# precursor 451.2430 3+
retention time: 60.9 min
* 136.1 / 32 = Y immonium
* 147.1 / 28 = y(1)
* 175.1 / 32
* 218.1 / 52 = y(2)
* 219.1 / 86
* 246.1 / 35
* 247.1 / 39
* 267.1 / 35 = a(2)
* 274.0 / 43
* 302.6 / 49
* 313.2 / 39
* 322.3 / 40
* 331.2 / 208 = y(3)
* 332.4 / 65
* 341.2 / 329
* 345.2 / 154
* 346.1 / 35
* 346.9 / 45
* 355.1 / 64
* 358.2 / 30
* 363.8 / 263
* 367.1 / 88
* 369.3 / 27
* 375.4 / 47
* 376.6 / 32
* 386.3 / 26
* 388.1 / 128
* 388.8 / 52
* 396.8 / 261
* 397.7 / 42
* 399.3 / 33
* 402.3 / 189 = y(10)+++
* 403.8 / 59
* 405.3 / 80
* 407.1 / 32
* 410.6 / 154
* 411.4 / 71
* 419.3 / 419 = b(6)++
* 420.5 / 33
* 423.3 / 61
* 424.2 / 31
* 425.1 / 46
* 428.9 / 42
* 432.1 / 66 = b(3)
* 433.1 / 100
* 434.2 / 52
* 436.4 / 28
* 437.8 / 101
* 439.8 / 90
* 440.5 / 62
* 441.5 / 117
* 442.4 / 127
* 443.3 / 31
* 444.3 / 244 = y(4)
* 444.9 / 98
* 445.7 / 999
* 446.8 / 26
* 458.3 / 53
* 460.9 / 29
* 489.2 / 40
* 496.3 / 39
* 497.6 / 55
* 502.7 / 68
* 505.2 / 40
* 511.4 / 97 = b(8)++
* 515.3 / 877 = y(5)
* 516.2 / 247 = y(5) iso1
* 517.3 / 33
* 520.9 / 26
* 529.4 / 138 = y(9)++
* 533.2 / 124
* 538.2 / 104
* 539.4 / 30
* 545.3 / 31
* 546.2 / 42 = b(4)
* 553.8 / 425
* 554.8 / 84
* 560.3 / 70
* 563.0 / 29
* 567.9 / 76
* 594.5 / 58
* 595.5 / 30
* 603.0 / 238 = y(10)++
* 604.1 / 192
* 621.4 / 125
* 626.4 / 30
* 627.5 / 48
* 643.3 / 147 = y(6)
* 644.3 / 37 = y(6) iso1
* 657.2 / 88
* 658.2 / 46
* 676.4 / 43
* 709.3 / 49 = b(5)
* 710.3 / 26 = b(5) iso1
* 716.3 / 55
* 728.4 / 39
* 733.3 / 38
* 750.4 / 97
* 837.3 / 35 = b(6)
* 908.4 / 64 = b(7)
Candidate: FFHNYQALLAK (99%)
PTMs: none
Theoretical neutral mass: 1350.7085 Da
Share of listed intensity explained: 33%
Bonds covered: 10 of 10
Protein: Malate synthase A (aceB, P08997)
Position in protein: 195-205
Precursor neutral mass: 1350.707 Da
Specificity: one end was not made by the enzyme
Order not fixed by the main ion series: none

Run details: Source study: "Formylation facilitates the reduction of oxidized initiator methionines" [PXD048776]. Species of origin: Escherichia coli. The sample: method: C18 nanoLC, Orbitrap Fusion Lumos, positive mode, DDA CID. The protease here was trypsin. The fragments were produced by CID. MS2 resolution: low (0.5 m/z tolerance).